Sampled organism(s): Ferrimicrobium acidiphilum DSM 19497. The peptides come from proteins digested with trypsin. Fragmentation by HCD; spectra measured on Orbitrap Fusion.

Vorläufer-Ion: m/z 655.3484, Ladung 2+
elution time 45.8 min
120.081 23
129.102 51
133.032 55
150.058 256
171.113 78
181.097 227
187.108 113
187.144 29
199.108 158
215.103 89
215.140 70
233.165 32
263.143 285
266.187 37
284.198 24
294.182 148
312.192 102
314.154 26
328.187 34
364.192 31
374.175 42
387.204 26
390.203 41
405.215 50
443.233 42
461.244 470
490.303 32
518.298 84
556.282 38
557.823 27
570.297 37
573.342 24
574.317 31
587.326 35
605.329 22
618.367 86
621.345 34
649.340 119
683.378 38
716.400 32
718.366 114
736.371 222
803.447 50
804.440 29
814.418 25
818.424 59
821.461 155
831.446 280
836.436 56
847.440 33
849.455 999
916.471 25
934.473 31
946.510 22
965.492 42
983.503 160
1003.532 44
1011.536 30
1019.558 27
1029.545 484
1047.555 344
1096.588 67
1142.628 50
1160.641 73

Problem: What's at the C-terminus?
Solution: The residue is methionine (M).

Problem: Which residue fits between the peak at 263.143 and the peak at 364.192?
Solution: Observed 101.049, residue mass 101.048, matched to threonine (T).

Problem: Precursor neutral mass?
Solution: 1308.682 Da = 2 × (m/z − 1.00728).

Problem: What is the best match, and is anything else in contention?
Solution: KFEIMSIPTLM
Est. probability: 0.99

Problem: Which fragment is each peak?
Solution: 150.058 (y1 +M); 263.143 (y2 +L); 364.192 (y3 +T); 461.244 (y4 +P); 405.215 (b3 +KFE); 518.298 (b4 +I); 649.340 (b5 +M); 736.371 (b6 +S); 849.455 (b7 +I); 946.510 (b8 +P); 1047.555 (b9 +T); 1160.641 (b10 +L); 443.233 (y4-18); 387.204 (b3-18); 718.366 (b6-18); 831.446 (b7-18); 1029.545 (b9-18); 1142.628 (b10-18); 490.303 (a4); 621.345 (a5); 821.461 (a7); 1019.558 (a9); 171.113 (int(PT-28)); 181.097 (int(PT-18)); 187.144 (int(TL-28)); 199.108 (int(PT)); 215.140 (int(TL)); 294.182 (int(IPT-18)); 312.192 (int(IPT)); 374.175 (int(EIM)); 390.203 (int(FEI)); 120.081 (immonium F)